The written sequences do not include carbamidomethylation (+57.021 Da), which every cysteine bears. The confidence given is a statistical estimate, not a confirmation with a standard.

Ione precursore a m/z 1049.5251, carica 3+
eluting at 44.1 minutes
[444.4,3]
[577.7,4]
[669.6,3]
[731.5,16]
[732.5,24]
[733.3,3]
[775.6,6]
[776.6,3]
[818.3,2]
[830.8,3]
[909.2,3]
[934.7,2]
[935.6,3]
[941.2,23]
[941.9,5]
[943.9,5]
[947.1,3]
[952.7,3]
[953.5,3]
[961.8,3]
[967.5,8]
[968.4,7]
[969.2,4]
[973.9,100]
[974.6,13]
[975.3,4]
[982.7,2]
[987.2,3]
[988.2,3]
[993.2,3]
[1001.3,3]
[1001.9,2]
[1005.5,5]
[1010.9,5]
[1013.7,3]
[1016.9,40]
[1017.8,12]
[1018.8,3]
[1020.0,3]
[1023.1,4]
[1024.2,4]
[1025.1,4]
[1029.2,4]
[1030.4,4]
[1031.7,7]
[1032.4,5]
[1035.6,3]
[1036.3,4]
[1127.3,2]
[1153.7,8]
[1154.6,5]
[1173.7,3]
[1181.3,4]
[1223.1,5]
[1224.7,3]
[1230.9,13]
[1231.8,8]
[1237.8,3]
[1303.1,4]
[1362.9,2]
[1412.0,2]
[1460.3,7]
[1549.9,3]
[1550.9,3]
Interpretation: M[Oxidation]AAAAALSGAGAPPAGGGAGGGGSPPGGWAVARLEGR, about even, 45%
Measured neutral mass: 3145.553 Da
Fragment assignments:
b27 2+ 1016.9
a9 732.5
b15 1224.7

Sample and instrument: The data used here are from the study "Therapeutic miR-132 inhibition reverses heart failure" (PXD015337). The sample was sourced from Rattus norvegicus. Sample details: material: neonatal rat cardiomyocytes, membrane protein fraction. Cleaved with trypsin. The mass spectrometer was Orbitrap Fusion Lumos. Fragments were measured at unit resolution, so match them within 0.5 m/z.